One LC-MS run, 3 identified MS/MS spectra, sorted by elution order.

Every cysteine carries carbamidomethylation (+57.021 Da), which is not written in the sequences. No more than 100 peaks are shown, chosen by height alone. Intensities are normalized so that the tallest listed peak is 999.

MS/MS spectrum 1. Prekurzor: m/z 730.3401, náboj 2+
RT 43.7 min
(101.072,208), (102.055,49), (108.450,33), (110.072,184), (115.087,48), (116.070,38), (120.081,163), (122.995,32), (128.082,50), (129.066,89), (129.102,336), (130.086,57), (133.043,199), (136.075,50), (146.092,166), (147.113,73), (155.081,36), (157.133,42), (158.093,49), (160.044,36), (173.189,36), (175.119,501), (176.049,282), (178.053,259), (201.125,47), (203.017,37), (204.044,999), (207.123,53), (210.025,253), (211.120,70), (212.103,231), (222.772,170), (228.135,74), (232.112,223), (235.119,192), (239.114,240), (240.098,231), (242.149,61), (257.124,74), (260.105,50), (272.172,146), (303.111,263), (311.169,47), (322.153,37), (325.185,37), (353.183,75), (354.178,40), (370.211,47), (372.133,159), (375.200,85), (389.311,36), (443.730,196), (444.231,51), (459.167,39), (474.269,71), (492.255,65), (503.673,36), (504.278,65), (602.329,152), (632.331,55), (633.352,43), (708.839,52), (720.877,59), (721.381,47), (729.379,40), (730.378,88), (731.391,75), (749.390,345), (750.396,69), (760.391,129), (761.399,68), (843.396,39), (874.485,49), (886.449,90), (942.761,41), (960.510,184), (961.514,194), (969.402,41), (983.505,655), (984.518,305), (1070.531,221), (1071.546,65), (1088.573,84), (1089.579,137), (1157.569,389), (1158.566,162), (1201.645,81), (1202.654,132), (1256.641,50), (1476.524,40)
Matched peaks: 175.119 = y1 +R; 375.200 = y3 +AE; 474.269 = y4 +V; 602.329 = y5 +Q; 749.390 = y6 +F; 886.449 = y7 +H; 443.730 = y7²⁺; 983.505 = y8 +P; 492.255 = y8²⁺; 1070.531 = y9 +S; 1157.569 = y10 +S; 1256.641 = y11 +V; 204.044 = b1 +[Carbamyl]-C; 303.111 = b2 +V; 158.093 = y1-NH3; 372.133 = b3-H2O; 459.167 = b4-H2O; 969.402 = b8-NH3; 176.049 = a1; 207.123 = PH-CO internal; 228.135 = QV internal; 235.119 = PH internal; 322.153 = SPH internal; 101.072 = imm Q; 102.055 = imm E; 110.072 = imm H; 120.081 = imm F; 133.043 = imm C(cam); 444.231 = y7²⁺ iso1; 750.396 = y6 iso1; 1158.566 = y10 iso1
Peptide: [Carbamyl]-CVSSPHFQVAER, confident, 99%
Molecular formula: C61H94N20O20S

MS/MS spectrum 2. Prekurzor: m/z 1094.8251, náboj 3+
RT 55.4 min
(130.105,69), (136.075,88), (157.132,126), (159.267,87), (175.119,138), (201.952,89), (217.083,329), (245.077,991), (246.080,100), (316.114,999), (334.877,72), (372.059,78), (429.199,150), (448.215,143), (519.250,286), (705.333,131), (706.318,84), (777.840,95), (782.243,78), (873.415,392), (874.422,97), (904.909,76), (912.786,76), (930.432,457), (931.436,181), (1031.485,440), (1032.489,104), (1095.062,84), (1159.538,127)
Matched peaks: 175.119 = y1 +R; 448.215 = y4 +GSE; 519.250 = y5 +A; 705.333 = y6 +W; 873.415 = y8 +PA; 930.432 = y9 +G; 1031.485 = y10 +T; 1159.538 = y11 +Q; 245.077 = b2 +DE; 316.114 = b3 +A; 429.199 = b4 +L; 217.083 = a2; 246.080 = b2 iso1; 874.422 = y8 iso1; 931.436 = y9 iso1; 1032.489 = y10 iso1
Peptide: DEALEDEDNKKDDGISFSNQTGPAWAGSER at M+1, probable, 90%
Molecular formula: C136H205N39O56

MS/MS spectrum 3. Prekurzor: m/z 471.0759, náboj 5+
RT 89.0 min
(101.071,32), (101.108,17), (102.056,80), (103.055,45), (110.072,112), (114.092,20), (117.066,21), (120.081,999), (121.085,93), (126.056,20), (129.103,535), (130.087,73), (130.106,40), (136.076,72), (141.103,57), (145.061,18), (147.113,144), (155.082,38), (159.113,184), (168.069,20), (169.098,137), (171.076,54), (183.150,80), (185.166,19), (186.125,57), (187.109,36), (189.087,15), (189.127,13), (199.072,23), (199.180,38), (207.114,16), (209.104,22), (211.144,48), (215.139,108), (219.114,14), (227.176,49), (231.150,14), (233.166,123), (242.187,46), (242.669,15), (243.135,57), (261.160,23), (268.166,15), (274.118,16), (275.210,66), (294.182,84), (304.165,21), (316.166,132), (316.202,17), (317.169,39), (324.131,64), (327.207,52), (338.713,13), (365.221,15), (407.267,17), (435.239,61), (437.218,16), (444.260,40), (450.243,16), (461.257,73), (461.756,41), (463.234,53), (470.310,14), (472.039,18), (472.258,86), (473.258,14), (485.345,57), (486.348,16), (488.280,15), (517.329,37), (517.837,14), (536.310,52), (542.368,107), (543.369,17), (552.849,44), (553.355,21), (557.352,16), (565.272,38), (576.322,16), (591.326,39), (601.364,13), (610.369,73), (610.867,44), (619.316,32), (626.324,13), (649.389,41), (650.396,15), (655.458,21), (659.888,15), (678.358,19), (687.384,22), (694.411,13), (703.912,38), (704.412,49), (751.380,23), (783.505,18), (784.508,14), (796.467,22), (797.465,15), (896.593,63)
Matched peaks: 147.113 = y1 +K; 275.210 = y2 +K; 485.345 = y4 +PL; 542.368 = y5 +G; 655.458 = y6 +I; 783.505 = y7 +Q; 896.593 = y8 +L; 517.329 = y9²⁺ +H; 552.849 = y10²⁺ +A; 610.369 = y11²⁺ +D; 659.888 = y12²⁺ +V; 242.187 = b2 +LK; 557.352 = b5 +PAF; 704.412 = b6 +F; 129.103 = y1-H2O; 130.087 = y1-NH3; 601.364 = y11-H2O²⁺; 694.411 = y13-H2O²⁺; 687.384 = b6-NH3; 268.166 = IGP internal; 316.166 = PAF internal; 324.131 = DAH internal; 437.218 = DAHL internal; 444.260 = KPAF internal; 450.243 = AHLQ internal; 463.234 = PAFF internal; 576.322 = PAFFL internal; 101.071 = imm Q; 101.108 = imm K; 102.056 = imm E; 110.072 = imm H; 120.081 = imm F; 121.085 = imm F iso1; 130.106 = y1-H2O iso1; 317.169 = PAF internal iso1; 486.348 = y4 iso1; 543.369 = y5 iso1; 553.355 = y10²⁺ iso1; 610.867 = y11²⁺ iso1; 784.508 = y7 iso1
Peptide: LKPAFFLESVDAHLQIGPLKK, confident, 99%
Molecular formula: C112H179N27O28

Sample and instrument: The sample was prepared from Homo sapiens. Conditions of this sample: material: colon tissue; method: LC-MS/MS, Q Exactive HF. Digested with trypsin. Dissociation method: HCD.